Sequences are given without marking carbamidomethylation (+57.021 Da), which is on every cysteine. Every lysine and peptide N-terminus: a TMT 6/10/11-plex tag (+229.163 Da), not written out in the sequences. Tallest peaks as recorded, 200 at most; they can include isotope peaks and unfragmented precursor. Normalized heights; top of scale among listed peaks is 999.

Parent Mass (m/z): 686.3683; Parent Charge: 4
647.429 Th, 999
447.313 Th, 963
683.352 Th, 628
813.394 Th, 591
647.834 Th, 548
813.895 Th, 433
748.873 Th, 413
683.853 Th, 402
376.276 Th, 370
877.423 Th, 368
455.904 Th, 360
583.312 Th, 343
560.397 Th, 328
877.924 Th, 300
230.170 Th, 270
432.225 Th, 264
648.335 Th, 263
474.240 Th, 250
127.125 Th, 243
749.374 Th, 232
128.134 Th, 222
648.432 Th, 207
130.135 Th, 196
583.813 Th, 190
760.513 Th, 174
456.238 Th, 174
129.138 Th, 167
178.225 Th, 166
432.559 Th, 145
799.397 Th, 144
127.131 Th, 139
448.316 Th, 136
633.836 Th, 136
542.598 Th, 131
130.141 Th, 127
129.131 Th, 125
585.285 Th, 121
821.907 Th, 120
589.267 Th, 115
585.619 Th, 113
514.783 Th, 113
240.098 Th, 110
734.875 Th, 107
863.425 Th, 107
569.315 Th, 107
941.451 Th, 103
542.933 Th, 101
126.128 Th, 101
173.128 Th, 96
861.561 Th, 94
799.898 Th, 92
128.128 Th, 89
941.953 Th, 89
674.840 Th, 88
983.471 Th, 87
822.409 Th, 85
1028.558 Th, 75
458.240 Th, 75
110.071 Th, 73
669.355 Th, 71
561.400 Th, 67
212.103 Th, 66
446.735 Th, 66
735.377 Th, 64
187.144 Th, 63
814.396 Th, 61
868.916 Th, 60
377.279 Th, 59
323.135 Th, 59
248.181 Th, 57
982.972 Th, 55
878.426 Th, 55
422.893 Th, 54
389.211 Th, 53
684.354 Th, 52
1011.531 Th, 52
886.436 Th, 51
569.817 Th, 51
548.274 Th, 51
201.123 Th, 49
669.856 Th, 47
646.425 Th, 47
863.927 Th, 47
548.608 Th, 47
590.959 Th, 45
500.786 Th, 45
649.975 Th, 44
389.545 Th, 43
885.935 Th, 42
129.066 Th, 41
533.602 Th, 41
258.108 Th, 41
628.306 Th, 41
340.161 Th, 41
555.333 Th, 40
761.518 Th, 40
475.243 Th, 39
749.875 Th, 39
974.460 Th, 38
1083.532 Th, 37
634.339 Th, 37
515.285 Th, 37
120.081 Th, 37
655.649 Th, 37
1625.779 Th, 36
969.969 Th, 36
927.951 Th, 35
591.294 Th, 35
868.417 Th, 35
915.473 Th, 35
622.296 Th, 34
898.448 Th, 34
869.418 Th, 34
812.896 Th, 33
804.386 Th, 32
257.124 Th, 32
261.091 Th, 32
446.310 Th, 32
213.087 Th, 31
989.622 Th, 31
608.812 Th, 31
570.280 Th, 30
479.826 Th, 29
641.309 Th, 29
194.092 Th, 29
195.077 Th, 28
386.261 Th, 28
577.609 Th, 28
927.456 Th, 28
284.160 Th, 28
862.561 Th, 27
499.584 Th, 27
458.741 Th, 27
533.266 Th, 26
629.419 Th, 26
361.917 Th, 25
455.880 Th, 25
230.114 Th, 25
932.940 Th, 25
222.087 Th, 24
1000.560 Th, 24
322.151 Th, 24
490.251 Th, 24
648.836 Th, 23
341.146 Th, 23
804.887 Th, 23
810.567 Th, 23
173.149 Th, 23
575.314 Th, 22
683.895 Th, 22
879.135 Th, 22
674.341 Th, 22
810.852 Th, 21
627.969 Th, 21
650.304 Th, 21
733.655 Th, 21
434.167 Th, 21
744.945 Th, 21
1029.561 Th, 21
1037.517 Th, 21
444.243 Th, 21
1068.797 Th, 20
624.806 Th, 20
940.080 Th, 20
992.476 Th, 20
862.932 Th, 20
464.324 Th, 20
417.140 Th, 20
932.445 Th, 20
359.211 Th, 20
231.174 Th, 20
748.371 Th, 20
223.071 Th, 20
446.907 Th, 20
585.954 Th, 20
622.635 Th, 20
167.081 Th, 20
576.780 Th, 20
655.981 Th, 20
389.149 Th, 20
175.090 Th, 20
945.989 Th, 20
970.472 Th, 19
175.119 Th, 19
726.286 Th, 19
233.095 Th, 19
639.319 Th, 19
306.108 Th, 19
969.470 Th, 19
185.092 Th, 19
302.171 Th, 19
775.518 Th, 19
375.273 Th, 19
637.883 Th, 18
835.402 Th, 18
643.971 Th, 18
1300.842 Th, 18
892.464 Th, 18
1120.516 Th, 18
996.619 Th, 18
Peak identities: y1 +K (376.276); y2 +A (447.313); y3 +I (560.397); y4 +S (647.429); y5 +I (760.513); y6 +T (861.561); y7 +Q (989.622); b1 +E (359.211); b2 +D (474.240); b3 +D (589.267); b6 +RVA (915.473); b6^2+ (458.240); b7 +I (1028.558); b7^2+ (514.783); b8^2+ +H (583.312); b8^3+ (389.211); b9^2+ +E (647.834); b9^3+ (432.225); b10^2+ +A (683.352); b10^3+ (455.904); b11^2+ +M (748.873); b11^3+ (499.584); b12 +E (1625.779); b12^2+ (813.394); b12^3+ (542.598); b13^2+ +Q (877.423); b13^3+ (585.285); b14^2+ +Q (941.451); b14^3+ (627.969); y4-18 (629.419); b6-17 (898.448); b7-17 (1011.531); b9-17^2+ (639.319); b10-18^2+ (674.341); b10-17^2+ (674.840); b12-18^2+ (804.386); b13-18^2+ (868.417); b13-17^2+ (868.916); b14-18^2+ (932.445); b15-18^2+ (982.972); b15-17^2+ (983.471); a7 (1000.560); internal IS-28 (173.128); internal IS (201.123); internal QT-18 (212.103); internal QT (230.114); internal ME-28 (233.095); internal EQ-18 (240.098); internal QQ (257.124); internal EQ (258.108); internal ME (261.091); internal TIS-18 (284.160); internal TIS (302.171); internal MEQ (389.149); imm. H (110.071); whole tag (230.170); tag reporter (126.128); tag reporter (127.125); tag reporter (127.131); tag reporter (128.128); tag reporter (128.134); tag reporter (129.131); tag reporter (129.138); tag reporter (130.135); tag reporter (130.141); whole tag iso1 (231.174); y1 iso1 (377.279); b8^3+ iso1 (389.545); b9^3+ iso1 (432.559); y2 iso1 (448.316); b10^3+ iso1 (456.238); b6^2+ iso1 (458.741); b2 iso1 (475.243); b7^2+ iso1 (515.285); b12^3+ iso1 (542.933); y3 iso1 (561.400); b8^2+ iso1 (583.813); b13^3+ iso1 (585.619); b13^3+ iso2 (585.954); b14^3+ iso1 (628.306); b9^2+ iso1 (648.335); y4 iso1 (648.432); b9^2+ iso2 (648.836); b10^2+ iso1 (683.853); b10^2+ iso2 (684.354); b11^2+ iso1 (749.374); b11^2+ iso2 (749.875); y5 iso1 (761.518); b12-18^2+ iso1 (804.887); b12^2+ iso1 (813.895); b12^2+ iso2 (814.396); y6 iso1 (862.561); b13-17^2+ iso1 (869.418); b13^2+ iso1 (877.924); b13^2+ iso2 (878.426); b14-18^2+ iso1 (932.940); b14^2+ iso1 (941.953); b7 iso1 (1029.561)
ID: EDDRVAIHEAMEQQTISIAK
Conf.: very strong
Elemental formula: C111[13C]8H198N30[15N]2O39S; Matched intensity: 78%; From protein: DNA replication licensing factor MCM5 (Mcm5, P49718); Measured neutral mass: 2741.444 Da

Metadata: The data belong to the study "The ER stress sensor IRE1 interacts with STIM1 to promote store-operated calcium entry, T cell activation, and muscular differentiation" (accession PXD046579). The sample was sourced from Mus musculus. Conditions of this sample: strain: mouse embryonic fibroblasts; material: cells; medium: 25 mM glucose medium; extract: Fe-NTA phosphopeptide enrichment; mixed genotypes: IRE1 knockout and IRE1 knockout with IRE1-HA re-expression. Enzyme used for proteolysis: trypsin. Instrument: Orbitrap Fusion Lumos; fragmentation: HCD.